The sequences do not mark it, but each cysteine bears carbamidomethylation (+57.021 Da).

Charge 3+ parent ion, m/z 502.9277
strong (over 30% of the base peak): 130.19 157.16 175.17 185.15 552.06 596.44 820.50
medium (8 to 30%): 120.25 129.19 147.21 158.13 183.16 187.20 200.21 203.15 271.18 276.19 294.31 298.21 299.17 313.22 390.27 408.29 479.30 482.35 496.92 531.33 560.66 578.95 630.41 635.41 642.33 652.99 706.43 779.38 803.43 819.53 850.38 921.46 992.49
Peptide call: TTLAQAAAHYANFK [very strong]
Mods: none | Precursor mass error: -0.9 ppm | Share of listed intensity explained: 46% | Measured neutral mass: 1505.761 Da | Order not shown by the fragments: none
Peak identities: 147.21 y1, 294.31 y2, 408.29 y3, 479.30 y4, 642.33 y5, 779.38 y6, 850.38 y7, 921.46 y8, 992.49 y9, 560.66 y10^2, 596.44 y11^2, 652.99 y12^2, 203.15 b2, 129.19 y1-H2O, 276.19 y2-H2O, 185.15 b2-H2O, 298.21 b3-H2O, 175.17 a2, 390.27 y3-H2O or y6^2

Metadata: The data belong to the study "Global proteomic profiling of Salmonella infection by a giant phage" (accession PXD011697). The sample is from Salmonella phage SPN3US. The proteins had been digested by trypsin. Instrument | Orbitrap Fusion Lumos. Fragment m/z values are accurate only to about 0.5.